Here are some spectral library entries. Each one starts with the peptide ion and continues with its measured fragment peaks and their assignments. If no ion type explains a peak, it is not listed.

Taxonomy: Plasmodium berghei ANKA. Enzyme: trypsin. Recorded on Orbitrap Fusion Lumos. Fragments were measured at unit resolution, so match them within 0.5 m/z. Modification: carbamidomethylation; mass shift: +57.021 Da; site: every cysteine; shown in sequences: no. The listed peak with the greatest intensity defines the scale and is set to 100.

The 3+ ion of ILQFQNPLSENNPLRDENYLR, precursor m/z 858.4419
175.1/11 = y1
199.2/22 = a2
227.1/12 = b2
355.2/15 = b3
502.2/5 = b4
565.2/8 = y4
588.3/5 = y9²⁺
645.4/4 = y10²⁺
694.2/17 = y5
695.2/6 = y5 isotope
702.4/11 = y11²⁺
809.3/6 = y6
810.5/21 = y13²⁺
866.9/10 = y14²⁺
906.6/11 = y15-H2O²⁺
915.6/100 = y15²⁺
963.6/5 = y16-H2O²⁺
972.6/47 = y16²⁺
1027.6/15 = y17-H2O²⁺
1036.7/42 = y17²⁺
1110.2/78 = y18²⁺
1157.4/7 = y9-H2O
1165.3/13 = y19-H2O²⁺
1174.2/35 = y19²⁺
1230.6/8 = y20²⁺
Confidence in the match: confident, 99%